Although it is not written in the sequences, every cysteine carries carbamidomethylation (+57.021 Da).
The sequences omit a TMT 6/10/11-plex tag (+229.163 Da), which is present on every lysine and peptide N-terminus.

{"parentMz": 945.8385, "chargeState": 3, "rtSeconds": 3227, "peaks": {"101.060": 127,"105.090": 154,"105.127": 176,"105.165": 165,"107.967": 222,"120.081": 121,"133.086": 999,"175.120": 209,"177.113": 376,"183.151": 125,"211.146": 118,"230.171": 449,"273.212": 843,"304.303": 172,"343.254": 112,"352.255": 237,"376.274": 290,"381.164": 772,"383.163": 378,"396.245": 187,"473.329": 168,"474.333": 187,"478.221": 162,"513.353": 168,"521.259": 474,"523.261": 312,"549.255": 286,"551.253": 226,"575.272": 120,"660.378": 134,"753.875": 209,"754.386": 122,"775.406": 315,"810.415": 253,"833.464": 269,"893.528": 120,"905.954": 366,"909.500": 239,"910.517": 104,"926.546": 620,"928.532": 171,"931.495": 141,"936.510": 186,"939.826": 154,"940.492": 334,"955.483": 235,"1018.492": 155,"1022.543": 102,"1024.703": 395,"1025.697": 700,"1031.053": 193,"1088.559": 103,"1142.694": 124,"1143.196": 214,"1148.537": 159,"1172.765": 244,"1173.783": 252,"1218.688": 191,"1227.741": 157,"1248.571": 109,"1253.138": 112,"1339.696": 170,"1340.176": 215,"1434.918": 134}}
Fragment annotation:
175.120 → y1 +R
926.546 → y9
909.500 → y17^2
1031.053 → y19^2 +QD
1088.559 → y20^2 +D
1253.138 → y23^2 +SIE
660.378 → b4
775.406 → b5 +D
1018.492 → b7 +QD
1022.543 → y19-17^2
939.826 → prec-18^3
230.171 → cleaved tag
Peptide call: TSIEDQDELSSLLQVPLVAGTVNR with a sodium ion in place of a proton (+21.982 Da) (unlocalised) [40%]
Measured neutral mass: 2834.494 Da

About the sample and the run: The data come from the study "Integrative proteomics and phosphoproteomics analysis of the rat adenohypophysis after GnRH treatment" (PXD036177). organism=Rattus norvegicus. Recorded for this sample: material: adenohypophysis; multiplexed conditions: negative control and GnRH (gonadorelin) treated. The proteins had been digested by trypsin. Mass spectrometer: Q Exactive HF. Fragmentation method: HCD.